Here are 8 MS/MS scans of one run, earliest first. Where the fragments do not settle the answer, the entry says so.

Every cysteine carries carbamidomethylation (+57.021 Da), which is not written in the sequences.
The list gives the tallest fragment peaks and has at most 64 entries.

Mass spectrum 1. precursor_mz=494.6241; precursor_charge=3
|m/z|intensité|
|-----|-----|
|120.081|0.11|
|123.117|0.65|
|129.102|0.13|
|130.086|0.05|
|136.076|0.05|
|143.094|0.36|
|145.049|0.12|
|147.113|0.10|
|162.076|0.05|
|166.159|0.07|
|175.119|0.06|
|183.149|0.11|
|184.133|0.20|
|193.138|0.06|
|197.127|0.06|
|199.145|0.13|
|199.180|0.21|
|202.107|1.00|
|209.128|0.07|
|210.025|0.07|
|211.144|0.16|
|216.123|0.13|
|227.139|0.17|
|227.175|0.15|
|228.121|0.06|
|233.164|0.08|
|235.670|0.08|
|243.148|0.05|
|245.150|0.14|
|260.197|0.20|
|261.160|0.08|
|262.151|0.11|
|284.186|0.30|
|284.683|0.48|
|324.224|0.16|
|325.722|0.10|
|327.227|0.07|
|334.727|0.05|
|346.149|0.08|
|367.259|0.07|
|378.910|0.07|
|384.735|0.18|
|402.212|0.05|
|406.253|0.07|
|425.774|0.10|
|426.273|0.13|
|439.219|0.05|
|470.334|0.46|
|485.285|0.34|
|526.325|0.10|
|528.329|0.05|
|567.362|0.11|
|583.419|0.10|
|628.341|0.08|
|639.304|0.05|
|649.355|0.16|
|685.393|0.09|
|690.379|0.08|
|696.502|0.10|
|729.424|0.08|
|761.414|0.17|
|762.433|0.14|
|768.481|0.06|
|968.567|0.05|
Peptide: ELKDNGELLPILK (confidence 90%)
Modifications: none; Molecular formula: C67H116N16O21; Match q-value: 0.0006; Organism: Mus musculus; Observed mass: 1480.850 Da
Matched peaks: 147.11 -> y1+, 260.20 -> y2+, 470.33 -> y4+, 235.67 -> y4++, 583.42 -> y5+, 696.50 -> y6+, 129.10 -> y1-H2O+, 130.09 -> y1-NH3+, 639.30 -> b6-H2O+

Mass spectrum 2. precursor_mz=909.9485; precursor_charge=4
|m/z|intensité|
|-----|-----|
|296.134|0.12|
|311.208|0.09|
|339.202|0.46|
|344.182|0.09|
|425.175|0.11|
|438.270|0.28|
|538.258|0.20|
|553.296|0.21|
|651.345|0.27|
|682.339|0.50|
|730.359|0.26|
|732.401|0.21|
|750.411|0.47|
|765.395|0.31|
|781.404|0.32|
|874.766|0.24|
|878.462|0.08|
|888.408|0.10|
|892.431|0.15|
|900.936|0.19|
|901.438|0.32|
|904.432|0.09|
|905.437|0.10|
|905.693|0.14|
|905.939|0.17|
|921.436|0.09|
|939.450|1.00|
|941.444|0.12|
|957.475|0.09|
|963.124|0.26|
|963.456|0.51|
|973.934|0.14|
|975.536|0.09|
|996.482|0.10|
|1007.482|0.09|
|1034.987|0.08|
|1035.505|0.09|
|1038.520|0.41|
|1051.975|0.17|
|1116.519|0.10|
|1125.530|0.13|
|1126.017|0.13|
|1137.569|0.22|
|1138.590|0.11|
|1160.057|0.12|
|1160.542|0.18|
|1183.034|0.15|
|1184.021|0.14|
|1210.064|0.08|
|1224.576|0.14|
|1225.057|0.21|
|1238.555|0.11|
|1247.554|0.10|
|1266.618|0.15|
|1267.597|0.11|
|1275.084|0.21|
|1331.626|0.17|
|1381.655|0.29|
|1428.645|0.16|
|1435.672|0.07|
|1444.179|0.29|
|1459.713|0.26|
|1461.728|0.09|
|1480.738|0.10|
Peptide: GHTEIIVPQLTESYNSHRDPPEEEIPFCTLK (confidence 90%)
Modifications: only the fixed ones; Molecular formula: C160H246N42O53S; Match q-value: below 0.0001; Organism: Mus musculus; Observed mass: 3635.765 Da
Matched peaks: 765.40 -> y6+, 1459.71 -> y12+, 730.36 -> y12++, 1034.99 -> y17++, 1116.52 -> y18++, 1275.08 -> y21++, 1331.63 -> y22++, 1444.18 -> y24++, 963.12 -> y24+++, 296.13 -> b3+, 425.18 -> b4+, 538.26 -> b5+, 651.35 -> b6+, 750.41 -> b7+, 975.54 -> b9+, 1435.67 -> y24-NH3++, 732.40 -> b7-H2O+, 905.44 -> prec-H2O++++, 905.69 -> prec-NH3++++, 339.20 -> int PQL, 344.18 -> int TEI, 438.27 -> int IVPQ, 905.94 -> prec-NH3++++ M+1, 963.46 -> y24+++ M+1

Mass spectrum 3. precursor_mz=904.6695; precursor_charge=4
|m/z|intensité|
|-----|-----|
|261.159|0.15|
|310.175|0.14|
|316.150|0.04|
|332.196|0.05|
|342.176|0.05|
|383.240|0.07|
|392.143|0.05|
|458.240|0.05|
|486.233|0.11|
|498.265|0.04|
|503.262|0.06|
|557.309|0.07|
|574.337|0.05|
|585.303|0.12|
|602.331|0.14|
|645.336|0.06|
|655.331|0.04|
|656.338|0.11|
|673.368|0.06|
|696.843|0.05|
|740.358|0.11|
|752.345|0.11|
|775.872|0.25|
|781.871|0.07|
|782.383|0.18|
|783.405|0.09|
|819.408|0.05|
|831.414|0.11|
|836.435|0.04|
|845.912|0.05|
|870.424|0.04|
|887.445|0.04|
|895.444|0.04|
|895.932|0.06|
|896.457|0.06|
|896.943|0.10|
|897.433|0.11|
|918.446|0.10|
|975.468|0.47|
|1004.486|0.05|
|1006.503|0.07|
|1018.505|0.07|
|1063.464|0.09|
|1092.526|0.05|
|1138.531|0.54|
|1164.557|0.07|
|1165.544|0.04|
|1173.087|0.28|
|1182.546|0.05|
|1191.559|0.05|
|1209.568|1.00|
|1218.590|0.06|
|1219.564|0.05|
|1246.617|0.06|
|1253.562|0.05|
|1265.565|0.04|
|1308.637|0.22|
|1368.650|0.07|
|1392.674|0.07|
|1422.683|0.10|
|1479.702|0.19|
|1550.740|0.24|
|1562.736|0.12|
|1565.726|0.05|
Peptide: SIDDTSNFDEFPESDILKPTVTTSSHPETDYK (confidence 90%)
Modifications: none; Molecular formula: C157H235N37O61; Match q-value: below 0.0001; Organism: Mus musculus; Observed mass: 3614.649 Da
Matched peaks: 310.18 -> y2+, 752.35 -> y6+, 1063.46 -> y9+, 1265.57 -> y11+, 1562.74 -> y14+, 781.87 -> y14++, 845.91 -> y15++, 1173.09 -> y21++, 782.38 -> y21+++, 1246.62 -> y22++, 831.41 -> y22+++, 1368.65 -> y24++, 316.15 -> b3+, 1164.56 -> y21-NH3++

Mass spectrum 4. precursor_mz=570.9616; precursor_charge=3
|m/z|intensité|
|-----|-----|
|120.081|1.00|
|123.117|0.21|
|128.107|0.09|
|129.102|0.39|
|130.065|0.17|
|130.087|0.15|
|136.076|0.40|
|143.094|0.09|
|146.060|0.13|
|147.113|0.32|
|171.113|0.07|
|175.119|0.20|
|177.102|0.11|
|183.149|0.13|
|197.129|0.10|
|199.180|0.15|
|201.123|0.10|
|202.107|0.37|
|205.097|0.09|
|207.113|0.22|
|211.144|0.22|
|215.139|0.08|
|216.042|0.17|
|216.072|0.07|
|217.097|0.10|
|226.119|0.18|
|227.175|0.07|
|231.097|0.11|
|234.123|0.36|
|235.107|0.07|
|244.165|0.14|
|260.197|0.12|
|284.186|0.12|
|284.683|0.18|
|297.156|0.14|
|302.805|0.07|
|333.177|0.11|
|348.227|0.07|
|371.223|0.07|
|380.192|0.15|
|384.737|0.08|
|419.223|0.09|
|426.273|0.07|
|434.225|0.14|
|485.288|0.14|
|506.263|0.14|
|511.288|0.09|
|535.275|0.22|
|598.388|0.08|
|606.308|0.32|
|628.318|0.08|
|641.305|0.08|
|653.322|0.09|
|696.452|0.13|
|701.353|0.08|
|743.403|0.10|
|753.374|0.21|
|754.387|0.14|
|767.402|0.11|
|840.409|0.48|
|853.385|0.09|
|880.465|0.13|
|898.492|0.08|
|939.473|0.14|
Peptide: NFPQATLVSFATTGEK (confidence 99%)
Modifications: none; Molecular formula: C77H119N19O25; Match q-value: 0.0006; Organism: Mus musculus; Observed mass: 1709.863 Da
Matched peaks: 147.11 -> y1+, 333.18 -> y3+, 434.23 -> y4+, 535.28 -> y5+, 606.31 -> y6+, 753.37 -> y7+, 840.41 -> y8+, 939.47 -> y9+, 129.10 -> y1-H2O+, 130.09 -> y1-NH3+, 641.31 -> b6-H2O+, 754.39 -> b7-H2O+, 234.12 -> a2+, 297.16 -> int PQA, 511.29 -> int PQATL, 120.08 -> F immonium

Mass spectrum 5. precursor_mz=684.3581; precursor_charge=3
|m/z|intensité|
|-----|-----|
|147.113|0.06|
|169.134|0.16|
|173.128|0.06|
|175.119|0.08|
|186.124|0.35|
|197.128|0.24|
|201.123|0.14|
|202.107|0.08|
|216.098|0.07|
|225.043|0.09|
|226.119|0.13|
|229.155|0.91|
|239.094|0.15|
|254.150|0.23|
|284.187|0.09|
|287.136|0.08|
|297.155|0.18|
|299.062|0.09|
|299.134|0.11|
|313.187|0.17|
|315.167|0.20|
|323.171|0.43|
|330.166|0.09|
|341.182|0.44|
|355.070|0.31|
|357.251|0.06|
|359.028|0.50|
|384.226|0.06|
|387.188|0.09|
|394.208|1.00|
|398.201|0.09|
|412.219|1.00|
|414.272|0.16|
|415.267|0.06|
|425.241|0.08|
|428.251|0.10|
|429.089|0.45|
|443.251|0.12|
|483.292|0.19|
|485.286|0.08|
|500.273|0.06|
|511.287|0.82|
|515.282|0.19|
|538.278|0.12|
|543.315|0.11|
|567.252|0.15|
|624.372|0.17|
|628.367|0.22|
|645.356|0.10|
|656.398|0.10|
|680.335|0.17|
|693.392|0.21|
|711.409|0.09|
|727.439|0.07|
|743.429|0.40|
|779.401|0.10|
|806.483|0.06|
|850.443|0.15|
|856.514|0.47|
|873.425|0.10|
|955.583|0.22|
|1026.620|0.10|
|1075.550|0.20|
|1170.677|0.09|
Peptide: TNAFLVATSAPQAVLYNDR (confidence 90%)
Modifications: none; Molecular formula: C91H143N25O29; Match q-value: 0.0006; Organism: Mus musculus; Observed mass: 2050.052 Da
Matched peaks: 175.12 -> y1+, 567.25 -> y4+, 680.34 -> y5+, 779.40 -> y6+, 850.44 -> y7+, 1075.55 -> y9+, 538.28 -> y9++, 216.10 -> b2+, 287.14 -> b3+

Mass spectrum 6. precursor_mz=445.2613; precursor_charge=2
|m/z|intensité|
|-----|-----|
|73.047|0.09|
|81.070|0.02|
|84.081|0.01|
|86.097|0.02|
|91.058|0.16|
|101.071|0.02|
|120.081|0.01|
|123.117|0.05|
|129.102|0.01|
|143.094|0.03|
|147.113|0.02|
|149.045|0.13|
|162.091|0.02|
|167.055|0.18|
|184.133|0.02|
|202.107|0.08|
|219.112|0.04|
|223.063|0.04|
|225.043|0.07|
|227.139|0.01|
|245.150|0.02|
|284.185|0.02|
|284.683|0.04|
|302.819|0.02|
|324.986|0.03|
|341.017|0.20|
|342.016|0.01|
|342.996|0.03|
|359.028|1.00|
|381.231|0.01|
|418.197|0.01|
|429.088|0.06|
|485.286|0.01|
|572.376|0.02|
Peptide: KDMLAALK (confidence 60%)
Observed mass: 888.508 Da
Matched peaks: 147.11 -> y1+, 129.10 -> y1-H2O+, 84.08 -> K-NH3 immonium, 86.10 -> L/I immonium

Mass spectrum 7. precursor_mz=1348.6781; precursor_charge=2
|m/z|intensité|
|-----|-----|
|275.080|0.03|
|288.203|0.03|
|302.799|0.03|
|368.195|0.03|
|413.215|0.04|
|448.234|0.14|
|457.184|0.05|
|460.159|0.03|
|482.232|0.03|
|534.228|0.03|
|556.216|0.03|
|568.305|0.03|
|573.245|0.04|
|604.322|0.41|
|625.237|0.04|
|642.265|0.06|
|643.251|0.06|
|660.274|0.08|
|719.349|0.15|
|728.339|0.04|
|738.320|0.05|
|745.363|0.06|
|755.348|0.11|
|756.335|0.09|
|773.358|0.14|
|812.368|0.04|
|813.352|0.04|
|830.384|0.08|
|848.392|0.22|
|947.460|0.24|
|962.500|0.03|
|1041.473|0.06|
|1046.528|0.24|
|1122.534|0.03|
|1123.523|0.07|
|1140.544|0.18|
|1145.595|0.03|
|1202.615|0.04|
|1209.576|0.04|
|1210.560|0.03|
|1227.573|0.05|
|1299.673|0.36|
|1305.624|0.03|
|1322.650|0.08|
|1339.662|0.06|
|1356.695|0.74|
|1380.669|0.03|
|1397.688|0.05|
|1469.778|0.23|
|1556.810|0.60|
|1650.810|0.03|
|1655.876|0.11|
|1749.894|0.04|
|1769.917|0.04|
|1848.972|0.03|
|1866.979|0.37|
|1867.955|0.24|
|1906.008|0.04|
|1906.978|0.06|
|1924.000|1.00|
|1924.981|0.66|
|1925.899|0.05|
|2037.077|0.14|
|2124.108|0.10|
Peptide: IGQNCSIGPNVSLGPGVVVEDGVCIR (confidence 99%)
Modifications: only the fixed ones; Molecular formula: C113H190N34O38S2; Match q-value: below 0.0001; Organism: Mus musculus; Observed mass: 2695.342 Da
Matched peaks: 288.20 -> y2+, 448.23 -> y3+, 604.32 -> y5+, 719.35 -> y6+, 848.39 -> y7+, 947.46 -> y8+, 1046.53 -> y9+, 1145.60 -> y10+, 1202.62 -> y11+, 1299.67 -> y12+, 1356.70 -> y13+, 1469.78 -> y14+, 1556.81 -> y15+, 1655.88 -> y16+, 1769.92 -> y17+, 1866.98 -> y18+, 1924.00 -> y19+, 962.50 -> y19++, 2037.08 -> y20+, 2124.11 -> y21+, 413.22 -> b4+, 573.25 -> b5+, 660.27 -> b6+, 773.36 -> b7+, 830.38 -> b8+, 1041.47 -> b10+, 1140.54 -> b11+, 1227.57 -> b12+, 1397.69 -> b14+, 1650.81 -> b17+, 1749.89 -> b18+, 1848.97 -> b19+, 1906.98 -> y19-NH3+, 556.22 -> b5-NH3+, 642.27 -> b6-H2O+, 643.25 -> b6-NH3+, 755.35 -> b7-H2O+, 756.34 -> b7-NH3+, 812.37 -> b8-H2O+, 813.35 -> b8-NH3+, 1122.53 -> b11-H2O+, 1123.52 -> b11-NH3+, 1209.58 -> b12-H2O+, 1210.56 -> b12-NH3+, 1322.65 -> b13-H2O+, 1380.67 -> b14-NH3+, 745.36 -> a7+, 1339.66 -> prec-H2O++, 275.08 -> int NC, 368.20 -> int GPNV, 460.16 -> int GQNC, 568.31 -> int PNVSLG

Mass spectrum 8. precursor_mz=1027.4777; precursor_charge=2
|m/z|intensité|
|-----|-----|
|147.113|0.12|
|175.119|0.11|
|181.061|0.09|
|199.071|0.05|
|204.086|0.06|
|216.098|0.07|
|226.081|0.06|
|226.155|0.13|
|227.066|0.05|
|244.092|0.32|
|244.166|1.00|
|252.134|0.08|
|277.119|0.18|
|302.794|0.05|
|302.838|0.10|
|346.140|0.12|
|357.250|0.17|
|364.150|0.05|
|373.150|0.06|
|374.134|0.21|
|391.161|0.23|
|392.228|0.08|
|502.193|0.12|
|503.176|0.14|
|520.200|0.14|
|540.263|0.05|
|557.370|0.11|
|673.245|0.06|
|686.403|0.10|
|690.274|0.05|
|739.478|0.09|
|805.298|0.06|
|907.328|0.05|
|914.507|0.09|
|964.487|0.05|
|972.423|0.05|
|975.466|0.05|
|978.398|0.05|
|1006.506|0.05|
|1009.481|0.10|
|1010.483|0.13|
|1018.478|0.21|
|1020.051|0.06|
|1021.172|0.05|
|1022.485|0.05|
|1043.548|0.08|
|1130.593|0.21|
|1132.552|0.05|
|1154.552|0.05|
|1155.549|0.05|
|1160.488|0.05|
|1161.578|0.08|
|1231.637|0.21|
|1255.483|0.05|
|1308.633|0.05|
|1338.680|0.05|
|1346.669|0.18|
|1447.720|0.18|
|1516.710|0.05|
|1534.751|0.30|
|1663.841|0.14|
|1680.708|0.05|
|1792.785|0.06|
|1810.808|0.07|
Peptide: QDFESTDTSEDIESLIPK (confidence 99%)
Modifications: none; Molecular formula: C87H136N20O37; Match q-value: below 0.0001; Organism: Mus musculus; Observed mass: 2052.941 Da
Matched peaks: 147.11 -> y1+, 244.17 -> y2+, 357.25 -> y3+, 557.37 -> y5+, 686.40 -> y6+, 914.51 -> y8+, 1043.55 -> y9+, 1130.59 -> y10+, 1231.64 -> y11+, 1346.67 -> y12+, 1447.72 -> y13+, 1534.75 -> y14+, 244.09 -> b2+, 391.16 -> b3+, 520.20 -> b4+, 1810.81 -> b16+, 226.16 -> y2-H2O+, 226.08 -> b2-H2O+, 227.07 -> b2-NH3+, 373.15 -> b3-H2O+, 374.13 -> b3-NH3+, 502.19 -> b4-H2O+, 503.18 -> b4-NH3+, 690.27 -> b6-H2O+, 805.30 -> b7-H2O+, 907.33 -> b8-NH3+, 1792.79 -> b16-H2O+, 216.10 -> a2+, 1018.48 -> prec-H2O++, 277.12 -> int FE, 346.14 -> int FES-H2O, 364.15 -> int FES

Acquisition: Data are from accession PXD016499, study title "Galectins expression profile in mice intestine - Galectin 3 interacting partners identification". Biological source: Mus musculus. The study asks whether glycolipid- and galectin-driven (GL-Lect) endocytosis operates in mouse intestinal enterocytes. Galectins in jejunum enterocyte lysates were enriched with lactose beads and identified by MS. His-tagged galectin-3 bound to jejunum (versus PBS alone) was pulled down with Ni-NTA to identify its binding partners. Recorded for this sample: strain: C57BL/6; material: jejunum enterocytes. Proteins were cut into peptides with trypsin. For these spectra the fragmentation method was HCD.